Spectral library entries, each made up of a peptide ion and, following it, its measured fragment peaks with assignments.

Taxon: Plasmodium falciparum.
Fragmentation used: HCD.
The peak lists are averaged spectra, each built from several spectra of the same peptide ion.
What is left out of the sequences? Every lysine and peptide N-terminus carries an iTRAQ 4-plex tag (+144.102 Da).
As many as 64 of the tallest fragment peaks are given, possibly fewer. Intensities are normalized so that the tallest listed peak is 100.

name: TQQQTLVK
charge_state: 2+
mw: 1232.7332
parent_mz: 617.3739
productMz: [145.108, 163.120, 218.161, 240.098, 246.156, 246.193, 274.188, 289.212, 291.215, 374.215, 390.283, 391.242, 404.299, 442.216, 449.755, 474.280, 477.278, 485.795, 502.274, 503.367, 509.901, 510.236, 514.803, 515.809, 519.299, 541.287, 573.336, 574.331, 575.364, 586.341, 586.855, 588.348, 594.869, 595.366, 596.860, 599.858, 602.335, 604.415, 607.366, 607.866, 608.368, 608.864, 630.333, 676.410, 687.345, 713.370, 714.459, 715.448, 729.484, 731.381, 731.503, 732.474, 816.471, 826.453, 842.522, 843.512, 844.459, 860.534, 886.511, 943.532, 971.565, 988.592, 1072.620, 1089.639]
relInt: [15.1, 6.9, 13.1, 3.6, 5.4, 7.5, 3.7, 4.2, 100.0, 8.1, 60.6, 7.5, 5.4, 3.6, 4.4, 7.2, 4.1, 5.0, 34.2, 30.9, 4.9, 4.3, 5.8, 8.3, 7.1, 6.0, 3.6, 4.8, 5.0, 4.5, 4.8, 4.8, 8.1, 18.1, 3.5, 5.8, 6.1, 49.5, 15.6, 18.1, 55.4, 78.9, 34.8, 11.6, 3.7, 16.7, 5.3, 14.0, 5.1, 12.5, 4.1, 18.0, 4.2, 12.2, 4.0, 9.4, 17.5, 13.6, 4.4, 14.8, 7.3, 11.3, 4.5, 21.3]
ion: ["tag ion", null, "a1", null, "b1", null, "y1-NH3", null, "y1", "b2", "y2", null, null, null, null, "a3", null, "y7-H2O^2", "b3", "y3", null, null, null, null, null, null, null, null, null, null, null, null, null, null, null, null, "a4", "y4", null, null, "parent-H2O^2", "parent-NH3^2", "b4", null, null, "b5-H2O", "y5-H2O", "y5-NH3", null, "b5", null, "y5", "a6", "b6-H2O", "y6-H2O", "y6-NH3", "b6", "y6", null, "b7", "y7-NH3", "y7", null, null]
Match confidence: 99%

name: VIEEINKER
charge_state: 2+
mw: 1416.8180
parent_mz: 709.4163
productMz: [110.071, 145.109, 158.092, 175.119, 216.183, 244.177, 291.214, 304.161, 357.263, 388.268, 402.246, 404.299, 405.258, 420.257, 457.762, 458.309, 466.767, 485.322, 486.304, 531.287, 552.296, 557.838, 558.340, 564.273, 576.358, 587.354, 587.831, 615.347, 622.361, 629.373, 630.371, 631.370, 637.362, 648.857, 665.386, 666.351, 666.913, 673.377, 679.401, 687.904, 688.372, 689.398, 690.401, 691.349, 692.342, 700.410, 700.904, 728.431, 743.451, 758.414, 786.459, 803.485, 842.472, 872.502, 887.456, 915.507, 932.527, 1001.542, 1043.559, 1044.550, 1061.571, 1174.655, 1243.712, 1273.720]
relInt: [5.6, 67.5, 8.1, 12.9, 10.0, 19.3, 50.6, 6.9, 9.6, 5.8, 15.5, 6.1, 6.0, 7.0, 7.2, 14.4, 15.2, 13.7, 71.7, 10.9, 11.1, 5.6, 6.4, 10.3, 25.8, 10.8, 19.0, 100.0, 17.7, 8.0, 14.4, 17.8, 21.4, 9.9, 31.3, 56.5, 5.8, 20.4, 36.7, 6.0, 22.5, 6.3, 73.6, 17.5, 20.9, 28.2, 58.5, 15.5, 5.8, 9.2, 6.6, 75.7, 8.0, 6.4, 6.0, 6.3, 67.0, 8.3, 6.0, 6.7, 52.9, 28.9, 6.2, 22.4]
ion: [null, "tag ion", "y1-NH3", "y1", "a1", "b1", null, "y2", "b2", null, "y5^2", null, null, null, "y6-H2O^2", "a3", "y6^2", null, "b3", "y7^2", null, "b7^2", "y3-H2O", null, "y3", "a4", "y8^2", "b4", "b8^2", "int. EINK", null, null, null, null, null, null, null, "y4-NH3", null, null, null, null, "y4", null, null, "parent-H2O^2", "parent-NH3^2", "b5", null, null, "y5-NH3", "y5", "b6", null, null, "y6-NH3", "y6", null, "y7-H2O", "y7-NH3", "y7", "y8", "b8", null]
Match confidence: 99%

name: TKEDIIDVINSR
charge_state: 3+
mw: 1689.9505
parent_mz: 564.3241
productMz: [110.072, 129.103, 136.076, 145.109, 158.093, 175.120, 183.114, 185.166, 187.109, 201.124, 202.083, 215.104, 218.162, 228.135, 228.184, 229.120, 245.126, 245.684, 246.158, 259.681, 262.152, 291.216, 292.180, 301.201, 310.206, 324.204, 328.188, 332.717, 342.142, 342.205, 345.725, 348.239, 359.169, 359.704, 372.712, 374.254, 376.196, 380.716, 381.717, 388.270, 404.302, 405.260, 424.262, 437.260, 437.765, 438.260, 472.254, 480.805, 489.281, 494.803, 517.276, 551.315, 551.817, 552.317, 588.350, 618.326, 686.352, 703.378, 762.429, 773.936, 816.463, 875.514, 929.547, 1103.626]
relInt: [5.8, 1.6, 4.7, 7.0, 2.4, 9.2, 1.5, 1.1, 2.3, 2.1, 1.4, 1.8, 1.6, 1.8, 2.0, 1.9, 2.7, 1.0, 1.4, 1.0, 2.3, 10.4, 2.2, 2.2, 4.1, 7.4, 1.8, 1.6, 2.0, 1.6, 3.0, 1.2, 4.7, 1.3, 1.8, 1.1, 5.9, 10.2, 100.0, 10.2, 1.1, 1.1, 1.7, 1.1, 1.8, 9.4, 1.2, 1.5, 9.2, 2.0, 1.4, 1.6, 1.6, 13.9, 15.9, 6.1, 1.0, 17.5, 7.7, 2.7, 5.8, 2.5, 4.8, 1.2]
ion: [null, null, null, "tag ion", "y1-NH3", "y1", null, null, "int. DV-CO", "int. DI-CO", "int. NS", "int. DV", "a1", "int. IN", null, "int. DI", "y2-NH3", null, "b1", "b2^2", "y2", null, null, null, null, "b3^2", "int. IDV", null, null, "int. DII", null, null, "y3-NH3", null, "b4-H2O^2", null, "y3", null, "b4^2", null, null, null, null, null, null, "b5^2", "y4-NH3", null, "y4", "b6^2", "int. KED", null, null, "b7^2", "y5", null, "y6-NH3", "y6", "b4", null, "y7", "b5", "y8", "b7"]
Match confidence: 99%

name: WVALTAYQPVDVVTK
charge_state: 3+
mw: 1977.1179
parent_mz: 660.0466
productMz: [101.071, 110.072, 127.087, 129.102, 136.076, 145.109, 145.114, 159.092, 166.062, 169.134, 173.129, 175.119, 181.098, 183.113, 187.108, 197.129, 201.124, 207.113, 215.103, 215.139, 216.098, 228.134, 228.183, 229.119, 235.108, 291.216, 292.130, 301.200, 312.156, 314.172, 331.190, 348.237, 349.209, 374.254, 383.230, 384.731, 388.268, 392.264, 404.299, 411.225, 422.204, 423.188, 431.262, 451.279, 491.332, 501.296, 506.303, 510.294, 586.384, 590.401, 614.380, 671.398, 695.413, 697.418, 705.428, 715.429, 742.440, 768.455, 786.465, 804.497, 901.550, 921.534, 949.529, 1012.585]
relInt: [11.3, 11.7, 2.4, 5.7, 100.0, 11.9, 2.4, 5.5, 2.4, 25.2, 2.4, 4.0, 8.3, 2.3, 3.8, 12.8, 4.4, 6.0, 4.7, 2.5, 2.1, 2.6, 3.8, 2.5, 3.0, 39.3, 13.7, 2.2, 33.6, 3.2, 13.5, 3.0, 10.1, 3.1, 8.8, 9.9, 6.0, 54.5, 3.9, 14.2, 2.1, 5.0, 4.7, 9.1, 34.6, 51.1, 5.1, 3.7, 5.6, 19.1, 32.1, 4.9, 4.6, 47.8, 32.7, 15.4, 2.6, 35.2, 20.7, 9.1, 47.9, 2.1, 6.4, 3.3]
ion: ["imm(Q)", null, null, null, "imm(Y)", "tag ion", null, "imm(W)", null, "int. PV-CO", "int. VT-CO", null, null, "int. VT-H2O", "int. VD-CO", "int. PV", "int. VT", "int. AY-CO", "int. VD", "int. LT", null, null, null, null, "int. AY", "y1", "int. YQ", null, "int. PVD", "int. VDV", "b1", null, null, "y2-H2O", null, null, null, "y2", null, "int. PVDV", null, null, null, "y7^2", "y3", "b3", "y8-H2O^2", "int. PVDVV", "a4", "y4", "b4", null, null, "b5-H2O", "y5", "b5", null, "b6-H2O", "b6", "y6", "y7", "a7", "b7", "y8-NH3"]
Match confidence: 99%

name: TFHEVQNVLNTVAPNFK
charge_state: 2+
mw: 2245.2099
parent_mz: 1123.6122
productMz: [110.071, 136.076, 145.108, 212.103, 218.162, 228.182, 246.157, 249.098, 257.139, 267.109, 285.135, 291.215, 301.199, 342.178, 348.166, 359.171, 359.241, 366.177, 393.227, 414.177, 438.284, 494.235, 500.751, 502.290, 530.285, 535.300, 550.285, 552.326, 563.294, 608.279, 631.327, 632.351, 639.315, 641.315, 647.376, 649.380, 657.323, 658.326, 659.328, 672.404, 702.404, 703.394, 705.372, 707.349, 714.374, 718.411, 719.417, 720.417, 730.402, 740.384, 757.401, 758.396, 775.423, 819.486, 858.461, 886.455, 920.533, 1000.496, 1017.551, 1034.576, 1054.144, 1071.567, 1099.566, 1147.658]
relInt: [3.8, 1.6, 6.3, 2.9, 5.0, 2.0, 5.9, 2.7, 1.4, 3.3, 4.3, 20.2, 1.6, 1.4, 3.1, 1.1, 3.6, 1.8, 5.7, 3.9, 23.3, 1.5, 3.3, 18.0, 17.3, 3.2, 2.7, 7.9, 2.7, 1.6, 7.6, 5.6, 1.7, 2.6, 4.2, 100.0, 1.5, 1.5, 39.3, 5.7, 1.8, 2.2, 1.7, 1.7, 1.4, 1.5, 2.2, 34.5, 4.2, 1.4, 1.1, 19.7, 1.9, 6.0, 1.2, 10.2, 5.3, 12.0, 1.1, 5.4, 1.8, 1.9, 7.7, 4.6]
ion: ["imm(H)", null, "tag ion", "int. PN", "a1", null, "b1", "int. HE-H2O", "int. FH-CO", "int. HE", "int. FH", "y1", null, "int. VQN", "int. HEV-H2O", "int. PNF", null, "int. HEV", "b2", "int. FHE", "y2", "int. HEVQ", null, "a3", "b3", "y3-NH3", "b8^2", "y3", null, null, "a4", "y4-NH3", null, "b4-H2O", null, "y4", null, null, "b4", null, null, "y5-NH3", "b11-H2O^2", null, "b11^2", null, null, "y5", "a5", "b5-H2O", null, "b5", null, "y6", "a6", "b6", "y7", "b7", "y8-NH3", "y8", null, "a8", "b8", "y9"]
Match confidence: 99%